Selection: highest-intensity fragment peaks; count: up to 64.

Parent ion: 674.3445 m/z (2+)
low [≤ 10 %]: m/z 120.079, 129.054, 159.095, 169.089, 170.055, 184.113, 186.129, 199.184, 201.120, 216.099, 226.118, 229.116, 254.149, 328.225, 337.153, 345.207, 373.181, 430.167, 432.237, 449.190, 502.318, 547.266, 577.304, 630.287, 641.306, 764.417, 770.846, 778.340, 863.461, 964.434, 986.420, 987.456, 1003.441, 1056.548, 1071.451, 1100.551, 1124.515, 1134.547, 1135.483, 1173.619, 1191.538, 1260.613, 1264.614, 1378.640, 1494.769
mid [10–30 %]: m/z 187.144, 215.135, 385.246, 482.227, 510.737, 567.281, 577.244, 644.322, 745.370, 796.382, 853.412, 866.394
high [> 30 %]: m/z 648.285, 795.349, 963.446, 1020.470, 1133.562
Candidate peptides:
- TLLGPAFAQC[Carbamidomethyl]NR: 99%
Modified residues: carbamidomethylation on C10
Chemical formula: C58H94N18O17S
Precursor error: -1.5 ppm
Source protein: Mucin 5B, oligomeric mucus/gel-forming (MUC5B, A0A8W4FBP7)
Position in protein: 214-225
Taxon: Sus scrofa
Stretches of unproven order: T1-L2, C10-R12
Peaks accounted for:
1020.470 y9
963.446 y8
1133.562 y10
795.349 y6
648.285 y5
482.227 y8(2+)
866.394 y7
567.281 y10(2+)
510.737 y9(2+)
577.244 y4
215.135 b2
187.144 a2
385.246 b4
1003.441 y9-NH3
226.118 GPA internal
449.190 y3
778.340 y6-NH3
328.225 b3
120.079 imm F

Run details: The sample was taken from Sus scrofa domesticus. Experimental condition: material: spermatozoa. Proteolytic enzyme: trypsin. Mass spectrometer used: TripleTOF 5600.